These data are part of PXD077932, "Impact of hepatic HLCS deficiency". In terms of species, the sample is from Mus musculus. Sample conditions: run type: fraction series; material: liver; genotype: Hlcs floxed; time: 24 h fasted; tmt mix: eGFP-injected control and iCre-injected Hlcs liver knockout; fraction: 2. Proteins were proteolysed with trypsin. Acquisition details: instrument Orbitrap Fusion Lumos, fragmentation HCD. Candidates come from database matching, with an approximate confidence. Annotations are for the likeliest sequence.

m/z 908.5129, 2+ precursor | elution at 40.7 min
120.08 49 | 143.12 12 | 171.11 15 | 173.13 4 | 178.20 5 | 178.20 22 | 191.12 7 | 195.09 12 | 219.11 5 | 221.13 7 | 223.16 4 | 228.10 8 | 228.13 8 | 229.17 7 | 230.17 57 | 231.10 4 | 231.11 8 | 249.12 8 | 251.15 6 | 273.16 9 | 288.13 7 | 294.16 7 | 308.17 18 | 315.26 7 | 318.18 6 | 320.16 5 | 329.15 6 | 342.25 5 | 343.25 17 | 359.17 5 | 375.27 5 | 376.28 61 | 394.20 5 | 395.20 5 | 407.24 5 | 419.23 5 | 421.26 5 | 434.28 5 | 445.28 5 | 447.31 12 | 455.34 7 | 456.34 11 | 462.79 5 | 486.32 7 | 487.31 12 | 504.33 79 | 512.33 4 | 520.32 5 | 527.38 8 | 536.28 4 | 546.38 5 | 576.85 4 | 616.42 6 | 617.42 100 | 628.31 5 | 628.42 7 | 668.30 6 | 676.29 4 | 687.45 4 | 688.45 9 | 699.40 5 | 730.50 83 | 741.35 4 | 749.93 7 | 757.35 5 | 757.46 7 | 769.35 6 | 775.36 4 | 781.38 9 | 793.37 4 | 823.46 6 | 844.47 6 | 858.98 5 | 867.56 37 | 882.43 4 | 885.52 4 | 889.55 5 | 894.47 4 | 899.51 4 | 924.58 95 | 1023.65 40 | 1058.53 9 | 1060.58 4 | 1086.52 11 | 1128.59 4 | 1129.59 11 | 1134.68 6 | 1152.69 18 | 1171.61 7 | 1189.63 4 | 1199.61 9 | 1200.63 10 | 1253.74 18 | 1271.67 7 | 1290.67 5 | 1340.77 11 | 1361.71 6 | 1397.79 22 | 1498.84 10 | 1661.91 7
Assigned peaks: 376.28 = y1 | 504.33 = y2 | 617.42 = y3 | 730.50 = y4 | 867.56 = y5 | 924.58 = y6 | 1023.65 = y7 | 512.33 = y7 2+ | 1152.69 = y8 | 576.85 = y8 2+ | 1253.74 = y9 | 1340.77 = y10 | 1397.79 = y11 | 699.40 = y11 2+ | 1498.84 = y12 | 749.93 = y12 2+ | 823.46 = y13 2+ | 858.98 = y14 2+ | 171.11 = b2 | 318.18 = b3 | 419.23 = b4 | 793.37 = b8 | 1086.52 = b11 | 1199.61 = b12 | 486.32 = y2-H2O | 487.31 = y2-NH3 | 1134.68 = y8-H2O | 775.36 = b8-H2O | 143.12 = a2 | 1058.53 = a11 | 1171.61 = a12 | 899.51 = parent-H2O 2+ | 191.12 = int. AF-CO | 195.09 = int. GH | 219.11 = int. AF | 221.13 = int. FT-CO | 223.16 = int. HL-CO | 231.10 = int. TE | 231.11 = int. FT-H2O | 249.12 = int. FT | 251.15 = int. HL | 294.16 = int. VGH | 308.17 = int. GHL | 320.16 = int. AFT | 407.24 = int. VGHL | 421.26 = int. GHLI | 120.08 = imm F | 230.17 = intact tag
Candidate peptides:
1) VAFTGSTEVGHLIQK[+229.1629] (confidence 99%)
Calculated mass: 1815.0093 Da | Explained intensity: 73% | Bond coverage: 14 of 14 | Organism: Mus musculus | Precursor neutral mass: 1815.011 Da | Stretches of unproven order: none